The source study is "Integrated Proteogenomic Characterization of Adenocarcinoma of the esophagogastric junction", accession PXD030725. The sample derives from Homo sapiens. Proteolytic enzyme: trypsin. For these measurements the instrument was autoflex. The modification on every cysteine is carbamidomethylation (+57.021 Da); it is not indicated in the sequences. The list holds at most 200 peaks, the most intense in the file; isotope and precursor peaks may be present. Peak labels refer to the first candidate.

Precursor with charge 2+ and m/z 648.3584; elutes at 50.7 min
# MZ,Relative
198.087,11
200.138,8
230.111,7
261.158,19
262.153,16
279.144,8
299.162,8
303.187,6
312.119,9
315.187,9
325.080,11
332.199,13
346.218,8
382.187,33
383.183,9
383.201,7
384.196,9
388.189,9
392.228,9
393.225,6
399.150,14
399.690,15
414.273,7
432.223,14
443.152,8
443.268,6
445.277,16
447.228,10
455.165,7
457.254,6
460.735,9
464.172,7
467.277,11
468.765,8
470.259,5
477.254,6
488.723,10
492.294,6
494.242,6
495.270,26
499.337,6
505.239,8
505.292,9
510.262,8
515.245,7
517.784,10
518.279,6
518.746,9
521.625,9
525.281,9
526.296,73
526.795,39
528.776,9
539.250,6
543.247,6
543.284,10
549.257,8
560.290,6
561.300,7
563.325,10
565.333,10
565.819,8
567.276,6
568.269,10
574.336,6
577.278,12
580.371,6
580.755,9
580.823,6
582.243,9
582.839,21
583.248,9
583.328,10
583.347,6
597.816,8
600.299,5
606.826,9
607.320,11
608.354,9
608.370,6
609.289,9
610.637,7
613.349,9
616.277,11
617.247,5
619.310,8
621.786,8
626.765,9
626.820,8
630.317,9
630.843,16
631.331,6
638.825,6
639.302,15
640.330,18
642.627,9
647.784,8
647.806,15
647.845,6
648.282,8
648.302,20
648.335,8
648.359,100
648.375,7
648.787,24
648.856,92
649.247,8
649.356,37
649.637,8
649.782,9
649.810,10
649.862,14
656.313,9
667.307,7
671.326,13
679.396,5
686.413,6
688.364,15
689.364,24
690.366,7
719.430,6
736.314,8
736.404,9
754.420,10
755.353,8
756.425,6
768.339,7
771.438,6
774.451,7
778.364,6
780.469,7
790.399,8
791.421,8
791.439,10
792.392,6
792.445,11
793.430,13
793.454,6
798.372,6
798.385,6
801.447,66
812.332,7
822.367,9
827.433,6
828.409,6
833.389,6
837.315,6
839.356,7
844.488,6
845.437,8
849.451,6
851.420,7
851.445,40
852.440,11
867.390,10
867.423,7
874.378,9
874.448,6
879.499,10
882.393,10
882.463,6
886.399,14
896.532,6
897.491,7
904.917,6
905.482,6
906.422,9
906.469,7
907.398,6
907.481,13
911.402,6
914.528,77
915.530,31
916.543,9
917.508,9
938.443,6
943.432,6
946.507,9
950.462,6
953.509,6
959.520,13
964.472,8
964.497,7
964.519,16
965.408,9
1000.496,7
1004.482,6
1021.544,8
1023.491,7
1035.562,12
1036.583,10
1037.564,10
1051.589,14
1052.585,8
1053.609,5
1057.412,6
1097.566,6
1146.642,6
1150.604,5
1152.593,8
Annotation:
| m/z | ion |
|---|---|
| 261.16 | y2 |
| 332.20 | y3 |
| 445.28 | y4 |
| 688.36 | y6 |
| 801.45 | y7 |
| 914.53 | y8 |
| 1051.59 | y9 |
| 526.30 | y9++ |
| 582.84 | y10++ |
| 382.19 | b3 |
| 495.27 | b4 |
| 608.35 | b5 |
| 736.40 | b6 |
| 851.45 | b7 |
| 964.52 | b8 |
| 1035.56 | b9 |
| 543.28 | y5-NH3 |
| 671.33 | y6-NH3 |
| 392.23 | y7-H2O++ |
| 896.53 | y8-H2O |
| 897.49 | y8-NH3 |
| 517.78 | y9-NH3++ |
| 1146.64 | y10-H2O |
| 574.34 | y10-NH3++ |
| 477.25 | b4-H2O |
| 946.51 | b8-H2O |
| 467.28 | a4 |
| 648.36 | parent++ |
| 470.26 | internal-LLQD |
| 492.29 | internal-HLLQ |
| 526.80 | y9++ iso1 |
| 648.86 | parent++ iso1 |
| 649.36 | parent++ iso2 |
| 852.44 | b7 iso1 |
| 915.53 | y8 iso1 |
| 1052.59 | y9 iso1 |
Rank 1: MLHLLQDLANK
Chance of being right: 0.99
Elemental formula: C57H98N16O16S
Monoisotopic mass: 1294.7067 Da
Precursor mass error: -3.5 ppm
Cleavages seen: 9 of 10
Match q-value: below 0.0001
Peptide ends: one end was not made by the enzyme